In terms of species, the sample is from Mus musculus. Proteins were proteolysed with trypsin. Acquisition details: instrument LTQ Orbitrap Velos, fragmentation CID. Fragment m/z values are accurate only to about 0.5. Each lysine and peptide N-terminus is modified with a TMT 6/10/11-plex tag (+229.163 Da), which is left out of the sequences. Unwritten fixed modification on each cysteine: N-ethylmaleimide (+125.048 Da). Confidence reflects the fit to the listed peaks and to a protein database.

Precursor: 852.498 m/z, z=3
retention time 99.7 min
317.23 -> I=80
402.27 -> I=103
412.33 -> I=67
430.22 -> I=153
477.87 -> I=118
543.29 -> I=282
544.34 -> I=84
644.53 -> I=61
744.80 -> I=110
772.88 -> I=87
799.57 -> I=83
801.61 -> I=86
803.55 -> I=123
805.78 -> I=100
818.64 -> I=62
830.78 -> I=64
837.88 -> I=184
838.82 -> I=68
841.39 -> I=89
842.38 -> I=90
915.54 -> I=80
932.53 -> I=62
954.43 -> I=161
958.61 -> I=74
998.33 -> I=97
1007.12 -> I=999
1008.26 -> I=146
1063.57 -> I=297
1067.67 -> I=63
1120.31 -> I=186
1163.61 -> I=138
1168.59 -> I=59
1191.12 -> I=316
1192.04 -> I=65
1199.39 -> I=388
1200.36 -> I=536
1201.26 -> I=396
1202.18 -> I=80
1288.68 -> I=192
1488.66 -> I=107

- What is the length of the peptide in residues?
  Its length is 18 residues.

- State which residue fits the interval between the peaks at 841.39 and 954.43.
  The residue mass of leucine or isoleucine (L/I) is 113.08, which matches the gap of 113.04.

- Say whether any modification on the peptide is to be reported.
  Nope.

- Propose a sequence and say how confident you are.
  1) SILPSNLLTVCQEGTLKR - 0.99

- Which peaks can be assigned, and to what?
  b1 317.23
a2 or y5(2+) 402.27
b2-H2O 412.33
b2 430.22
b7(2+) 477.87
b3 543.29
b3 13C 544.34
y10(2+) 744.80
y11(2+) 801.61
y5 803.55
b6 841.39
y6 932.53
b7 954.43
y14(2+) 958.61
y15-H2O(2+) or y15-NH3(2+) 998.33
y15(2+) 1007.12
y16(2+) 1063.57
b8 1067.67
y17(2+) 1120.31
b9 1168.59
b17(2+) 1191.12
y8 1288.68
y10 1488.66

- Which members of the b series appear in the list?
  b1, b2, b3, b6, b7, b8, b9 and b17.

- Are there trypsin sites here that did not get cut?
  1 (after K17).

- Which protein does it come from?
  Phosphatidylinositol 4-kinase alpha (Pi4ka, E9Q3L2), residues 239 to 256.